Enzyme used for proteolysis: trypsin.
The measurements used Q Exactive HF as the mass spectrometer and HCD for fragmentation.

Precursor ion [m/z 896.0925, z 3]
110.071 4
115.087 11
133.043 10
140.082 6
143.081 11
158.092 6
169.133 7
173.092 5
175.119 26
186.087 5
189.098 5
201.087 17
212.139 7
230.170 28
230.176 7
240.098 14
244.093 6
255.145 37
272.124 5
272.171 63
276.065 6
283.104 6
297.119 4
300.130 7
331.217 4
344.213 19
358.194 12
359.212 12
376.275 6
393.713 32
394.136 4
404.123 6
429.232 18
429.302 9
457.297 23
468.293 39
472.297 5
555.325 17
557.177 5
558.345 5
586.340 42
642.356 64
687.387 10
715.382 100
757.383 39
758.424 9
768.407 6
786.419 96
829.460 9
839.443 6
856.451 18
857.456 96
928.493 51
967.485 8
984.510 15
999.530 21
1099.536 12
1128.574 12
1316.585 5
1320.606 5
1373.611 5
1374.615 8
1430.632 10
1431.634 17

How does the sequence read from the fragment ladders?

A neutral mass of 2685.256 Da follows from the precursor at m/z 896.0925 with charge 3+.

The y series goes from the C-terminus, and its starting value is water plus a proton (19.018):
y1 175.119: +156.101 = R
y2 272.171: +97.052 = P
y4 468.293: +196.122 = a gap, perhaps P + V
y5 555.325: +87.032 = S
y6 642.356: +87.031 = S
y7 757.383: +115.027 = D
y8 856.451: +99.068 = V
y9 984.510: +128.059 = Q
y10 1099.536: +115.026 = D
y12 1316.585: +217.049 = a gap, perhaps C(+57.02) + G
y13 1373.611: +57.026 = G
y14 1430.632: +57.021 = G
Between the last y ion and the whole peptide (MH+): 1255.63 = a gap (residues unknown)

b series, read from the N-terminus, starting from a proton (1.007):
b1 344.213: +343.206 = N with the terminal +229.16
b2 457.297: +113.084 = L/I
b3 586.340: +129.043 = E
b4 715.382: +129.042 = E
b5 786.419: +71.037 = A
b6 857.456: +71.037 = A
b7 928.493: +71.037 = A
b8 999.530: +71.037 = A
b9 1128.574: +129.044 = E

From b 1128.574, y 1430.632 and the neutral mass: 128.06 = Q

Together the steps give [TMT6plex]-NLEEAAAAEQGG[gap 217.049]DQVDSS[gap 196.122]PR, with each open stretch written as its mass. L = Leu or Ile.

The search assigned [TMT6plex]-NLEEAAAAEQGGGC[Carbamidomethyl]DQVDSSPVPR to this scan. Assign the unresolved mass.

GC[Carbamidomethyl] accounts for the 217.049 gap (calc. 217.052).
PV accounts for the 196.122 gap (calc. 196.121).
Whole peptide: calculated 2685.250 Da, measured 2685.256.

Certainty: high, 99%
Ions assigned: y1 at 175.119, y2 at 272.171, y4 at 468.293, y5 at 555.325, y6 at 642.356, y7 at 757.383, y8 at 856.451, y9 at 984.510, y10 at 1099.536, y12 at 1316.585, y13 at 1373.611, y14 at 1430.632, b1 at 344.213, b2 at 457.297, b3 at 586.340, b4 at 715.382, b5 at 786.419, b6 at 857.456, b7 at 928.493, b8 at 999.530, b9 at 1128.574, y1-17 at 158.092, y2-17 at 255.145, y9-17 at 967.485, b5-18 at 768.407, b6-18 at 839.443, a2 at 429.302, a3 at 558.345, a4 at 687.387, a5 at 758.424, a6 at 829.460, internal-AA-28 at 115.087, internal-AA at 143.081, internal-EA-28 at 173.092, internal-QG at 186.087, internal-EA at 201.087, internal-DQ at 244.093, internal-EAA at 272.124, internal-C[Carbamidomethyl]D at 276.065, internal-QGGG at 300.130, internal-C[Carbamidomethyl]DQ at 404.123, imm C(cam) at 133.043, whole tag at 230.170, y13 isotope at 1374.615, y14 isotope at 1431.634